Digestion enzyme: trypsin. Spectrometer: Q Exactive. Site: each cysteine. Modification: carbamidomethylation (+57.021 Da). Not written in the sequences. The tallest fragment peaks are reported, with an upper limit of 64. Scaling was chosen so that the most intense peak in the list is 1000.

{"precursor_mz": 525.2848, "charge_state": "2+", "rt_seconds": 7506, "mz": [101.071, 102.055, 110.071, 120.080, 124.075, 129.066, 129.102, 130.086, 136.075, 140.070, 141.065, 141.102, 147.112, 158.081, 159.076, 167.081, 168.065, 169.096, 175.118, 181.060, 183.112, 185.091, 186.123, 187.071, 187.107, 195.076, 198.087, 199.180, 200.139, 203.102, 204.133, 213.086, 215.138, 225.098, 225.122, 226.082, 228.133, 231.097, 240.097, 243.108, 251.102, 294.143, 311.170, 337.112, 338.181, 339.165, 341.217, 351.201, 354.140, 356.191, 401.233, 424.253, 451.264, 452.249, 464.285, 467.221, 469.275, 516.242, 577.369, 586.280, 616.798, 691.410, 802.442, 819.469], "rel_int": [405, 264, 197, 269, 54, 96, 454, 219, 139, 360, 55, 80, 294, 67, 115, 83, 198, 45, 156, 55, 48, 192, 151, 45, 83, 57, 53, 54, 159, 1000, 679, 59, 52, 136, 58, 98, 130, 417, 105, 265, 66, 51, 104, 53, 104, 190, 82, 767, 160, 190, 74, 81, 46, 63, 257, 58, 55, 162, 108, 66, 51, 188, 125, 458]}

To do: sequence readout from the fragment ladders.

In neutral form, the 2+ precursor at m/z 525.2848 has a mass of 1048.555 Da.

y ions: C-terminus first, starting mass water plus a proton (19.018):
y1 147.112: +128.094 = K
y2 204.133: +57.021 = G
y3 351.201: +147.068 = F
y4 464.285: +113.084 = L/I
y5 577.369: +113.084 = L/I
y6 691.410: +114.041 = N
y7 819.469: +128.059 = Q
What remains between the final y ion and the whole peptide (MH+)? 230.09 = a gap consistent with E + T, or M + V

b series, read from the N-terminus, starting from a proton (1.007):
b2 231.097: +230.090 = a gap consistent with E + T, or M + V
b? 586.280: +355.183 = an unresolved gap

Reading, N- to C-terminus: [gap 230.090]QNLLFGK (unresolved stretches are given as masses). Leu and Ile weigh the same, so both are written L.

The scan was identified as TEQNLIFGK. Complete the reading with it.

Gap 230.090 -> TE (230.090)
Calculated mass 1048.555 Da; observed 1048.555 Da.

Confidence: 0.99
What each peak is:
203.102: a2
351.201: y3
204.133: y2
819.469: y7
129.102: y1-H2O
231.097: b2
101.071: Imm-Q
147.112: y1
120.080: Imm-F
243.108: QN internal
102.055: Imm-E
464.285: y4
130.086: y1-NH3
356.191: QNL internal
691.410: y6
200.139: NL-CO internal
186.123: y2-H2O
228.133: NL internal
802.442: y7-NH3
577.369: y5
187.107: y2-NH3
341.217: NLI internal
586.280: b5
213.086: b2-H2O
469.275: QNLI internal